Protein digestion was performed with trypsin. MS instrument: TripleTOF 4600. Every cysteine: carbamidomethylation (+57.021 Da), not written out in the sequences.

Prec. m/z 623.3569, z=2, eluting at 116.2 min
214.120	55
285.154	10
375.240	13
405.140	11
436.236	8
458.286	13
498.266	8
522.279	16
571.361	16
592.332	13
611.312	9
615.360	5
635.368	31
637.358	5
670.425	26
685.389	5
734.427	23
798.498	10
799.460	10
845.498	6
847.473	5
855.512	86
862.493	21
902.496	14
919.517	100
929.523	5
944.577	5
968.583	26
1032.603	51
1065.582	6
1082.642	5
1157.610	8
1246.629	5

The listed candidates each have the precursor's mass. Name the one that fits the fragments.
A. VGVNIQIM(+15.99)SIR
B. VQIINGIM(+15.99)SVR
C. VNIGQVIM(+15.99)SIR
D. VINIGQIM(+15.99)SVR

(C)
How many b and y ions does each candidate match? 2 for A, 0 for B, 7 for C and 1 for D.

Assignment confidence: 0.99
Fragment matches: {"b2+": 214.120, "y3+": 375.240, "y4+": 522.279, "y5-CH4SO+": 571.361, "y5+": 635.368, "y6+": 734.427, "y7-CH4SO+": 798.498, "y8-CH4SO+": 855.512, "y7+": 862.493, "y8-NH3+": 902.496, "y8+": 919.517, "y9+": 1032.603, "y10-CH4SO+": 1082.642}